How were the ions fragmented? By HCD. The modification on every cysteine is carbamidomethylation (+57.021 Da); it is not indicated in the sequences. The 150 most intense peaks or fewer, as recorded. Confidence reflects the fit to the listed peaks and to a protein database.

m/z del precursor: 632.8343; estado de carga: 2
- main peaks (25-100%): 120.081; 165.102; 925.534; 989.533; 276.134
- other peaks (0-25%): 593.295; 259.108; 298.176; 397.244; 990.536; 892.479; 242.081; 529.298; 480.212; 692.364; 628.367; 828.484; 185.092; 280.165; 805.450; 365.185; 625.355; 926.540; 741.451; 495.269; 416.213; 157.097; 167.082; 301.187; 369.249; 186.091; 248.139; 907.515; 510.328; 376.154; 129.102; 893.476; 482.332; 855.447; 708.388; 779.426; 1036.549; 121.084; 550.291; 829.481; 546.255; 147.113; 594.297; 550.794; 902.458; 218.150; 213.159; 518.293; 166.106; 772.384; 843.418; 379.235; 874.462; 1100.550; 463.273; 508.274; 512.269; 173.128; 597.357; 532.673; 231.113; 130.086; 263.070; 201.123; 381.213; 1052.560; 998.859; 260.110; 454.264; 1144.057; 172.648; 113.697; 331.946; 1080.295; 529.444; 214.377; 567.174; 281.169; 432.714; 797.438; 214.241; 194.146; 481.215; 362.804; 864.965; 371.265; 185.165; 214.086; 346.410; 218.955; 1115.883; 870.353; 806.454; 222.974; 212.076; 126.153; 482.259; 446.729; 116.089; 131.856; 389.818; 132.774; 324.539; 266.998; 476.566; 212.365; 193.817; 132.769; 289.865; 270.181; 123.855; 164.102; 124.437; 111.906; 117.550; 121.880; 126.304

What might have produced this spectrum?
FQPSLVLDM(ox)AK
Probability correct: 0.99

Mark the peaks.
  147.113 y1
  218.150 y2
  365.185 y3
  480.212 y4
  593.295 y5
  692.364 y6
  805.450 y7
  892.479 y8
  989.533 y9
  495.269 y9^2
  276.134 b2
  129.102 y1-H2O
  130.086 y1-NH3
  201.123 y2-NH3
  301.187 y3-CH4SO
  416.213 y4-CH4SO
  529.298 y5-CH4SO
  628.367 y6-CH4SO
  741.451 y7-CH4SO
  828.484 y8-CH4SO
  874.462 y8-H2O
  925.534 y9-CH4SO
  463.273 y9-CH4SO^2
  550.291 y10-H2O^2
  259.108 b2-NH3
  1100.550 b10-H2O
  248.139 a2
  157.097 internal PS-CO
  167.082 internal PS-H2O
  185.092 internal PS
  185.165 internal LV-CO
  213.159 internal LV
  263.070 internal DM(ox)
  280.165 internal PSL-H2O
  298.176 internal PSL
  376.154 internal LDM(ox)
  397.244 internal PSLV
  510.328 internal PSLVL
  625.355 internal PSLVLD
  120.081 immonium F
  121.084 immonium F+i
  260.110 b2-NH3+i
  281.169 internal PSL-H2O+i
  481.215 y4+i
  550.794 y10-H2O^2+i
  594.297 y5+i
  806.454 y7+i
  829.481 y8-CH4SO+i
  893.476 y8+i
  926.540 y9-CH4SO+i
  990.536 y9+i

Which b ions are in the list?
b2.